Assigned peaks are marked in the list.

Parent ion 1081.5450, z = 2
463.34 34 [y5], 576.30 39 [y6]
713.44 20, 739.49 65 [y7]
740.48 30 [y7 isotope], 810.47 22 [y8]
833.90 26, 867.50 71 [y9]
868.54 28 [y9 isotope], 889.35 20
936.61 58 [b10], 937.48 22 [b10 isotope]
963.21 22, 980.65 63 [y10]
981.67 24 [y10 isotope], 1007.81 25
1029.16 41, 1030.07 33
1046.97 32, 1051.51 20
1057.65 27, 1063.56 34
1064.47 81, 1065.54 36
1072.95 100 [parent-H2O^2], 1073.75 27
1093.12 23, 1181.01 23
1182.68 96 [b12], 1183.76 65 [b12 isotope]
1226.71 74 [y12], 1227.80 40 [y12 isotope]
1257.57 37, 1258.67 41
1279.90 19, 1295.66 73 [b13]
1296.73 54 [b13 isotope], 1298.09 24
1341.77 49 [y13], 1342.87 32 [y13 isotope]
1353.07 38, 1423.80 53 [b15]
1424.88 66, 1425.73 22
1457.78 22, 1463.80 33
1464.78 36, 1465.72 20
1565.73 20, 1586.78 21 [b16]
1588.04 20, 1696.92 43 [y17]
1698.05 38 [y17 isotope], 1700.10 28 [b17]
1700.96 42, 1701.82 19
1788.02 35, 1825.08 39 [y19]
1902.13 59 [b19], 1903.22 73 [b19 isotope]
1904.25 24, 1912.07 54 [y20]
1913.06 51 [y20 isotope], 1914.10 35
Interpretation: HISGAGGQLDFVLGAYLSN(+0.98)GGK
Chance of being right: 90%
PTMs: deamidation on N19; Intensity explained: 59%; Bond coverage: 12 of 21; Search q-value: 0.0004; Neutral mass: 2161.075 Da; Residues the ladder does not order: H1-I2, G4-A5, G6-L9, F11-V12, S18-N19, G20-K22

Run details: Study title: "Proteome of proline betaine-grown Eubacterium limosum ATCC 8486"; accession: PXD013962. The sample was obtained from Eubacterium limosum. Conditions of this sample: strain: ATCC 8486; material: cells; medium: defined medium with 50 mM proline betaine; treatment: growth substrate proline betaine. Proteins were proteolysed with trypsin. The instrument was Orbitrap Fusion. Expect fragment mass errors of up to 0.5 m/z.